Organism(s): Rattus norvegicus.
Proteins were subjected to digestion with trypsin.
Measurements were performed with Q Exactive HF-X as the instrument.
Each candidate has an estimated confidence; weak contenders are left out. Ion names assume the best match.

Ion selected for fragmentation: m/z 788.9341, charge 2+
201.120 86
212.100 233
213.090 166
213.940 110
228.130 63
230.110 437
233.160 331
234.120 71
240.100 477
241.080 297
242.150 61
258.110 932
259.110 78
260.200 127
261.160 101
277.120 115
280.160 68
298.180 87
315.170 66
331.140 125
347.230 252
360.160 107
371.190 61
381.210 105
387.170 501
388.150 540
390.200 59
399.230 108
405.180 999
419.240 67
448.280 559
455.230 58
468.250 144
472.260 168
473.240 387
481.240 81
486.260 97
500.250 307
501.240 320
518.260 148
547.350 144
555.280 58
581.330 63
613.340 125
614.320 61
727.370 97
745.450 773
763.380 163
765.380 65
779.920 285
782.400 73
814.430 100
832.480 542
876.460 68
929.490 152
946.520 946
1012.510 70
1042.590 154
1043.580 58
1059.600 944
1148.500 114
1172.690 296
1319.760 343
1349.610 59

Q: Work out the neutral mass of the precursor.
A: 1575.854 Da, found by subtracting 1.00728 from the m/z and multiplying the difference by 2.

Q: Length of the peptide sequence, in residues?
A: Its length is 14 residues.

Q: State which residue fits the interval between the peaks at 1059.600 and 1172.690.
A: The spacing of 113.090 matches leucine or isoleucine (L/I), whose residue mass is 113.084.

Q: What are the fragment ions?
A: 260.20 (y2), 347.23 (y3), 448.28 (y4), 547.35 (y5), 745.45 (y7), 832.48 (y8), 946.52 (y9), 1059.60 (y10), 1172.69 (y11), 1319.76 (y12), 258.11 (b2), 405.18 (b3), 518.26 (b4), 929.49 (b8), 1042.59 (y10-NH3), 240.10 (b2-H2O), 241.08 (b2-NH3), 387.17 (b3-H2O), 388.15 (b3-NH3), 500.25 (b4-H2O), 501.24 (b4-NH3), 613.34 (b5-H2O), 614.32 (b5-NH3), 727.37 (b6-H2O), 1012.51 (b9-H2O), 230.11 (a2), 779.92 (precursor-H2O++), 259.11 (internal EF-H2O), 261.16 (internal FI), 277.12 (internal EF), 298.18 (internal PTV), 315.17 (internal LNS), 486.26 (internal PTVTS)

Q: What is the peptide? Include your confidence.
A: QEFILNSPTVTSIK, 99%

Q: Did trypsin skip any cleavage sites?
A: No.